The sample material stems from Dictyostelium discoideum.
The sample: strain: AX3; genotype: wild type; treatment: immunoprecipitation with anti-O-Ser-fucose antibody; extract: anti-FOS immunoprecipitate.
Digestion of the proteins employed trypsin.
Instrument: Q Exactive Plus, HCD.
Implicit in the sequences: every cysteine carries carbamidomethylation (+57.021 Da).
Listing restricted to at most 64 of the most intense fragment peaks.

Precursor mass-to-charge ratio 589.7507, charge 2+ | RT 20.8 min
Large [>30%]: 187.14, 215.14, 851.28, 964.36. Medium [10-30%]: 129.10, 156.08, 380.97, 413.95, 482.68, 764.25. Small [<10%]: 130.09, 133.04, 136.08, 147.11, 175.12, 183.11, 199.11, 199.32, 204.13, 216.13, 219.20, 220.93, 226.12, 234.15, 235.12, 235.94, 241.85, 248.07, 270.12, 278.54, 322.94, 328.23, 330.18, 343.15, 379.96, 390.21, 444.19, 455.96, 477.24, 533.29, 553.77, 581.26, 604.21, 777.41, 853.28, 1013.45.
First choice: TLLSCCSSNH
Match probability: 0.99
Modified residues: only the fixed ones
Calculated monoisotopic mass: 1177.4856 Da
Source protein: Uncharacterized protein (DDB_G0271828, Q55AK9)
Protein positions: 844-853
Neutral mass: 1177.487 Da
Matched peaks: 133.04: immonium C(cam); 156.08: y1; 187.14: a2; 215.14: b2; 248.07: int. SC; 270.12: y2; 328.23: b3; 444.19: y4; 482.68: y8^2; 604.21: y5; 764.25: y6; 851.28: y7; 964.36: y8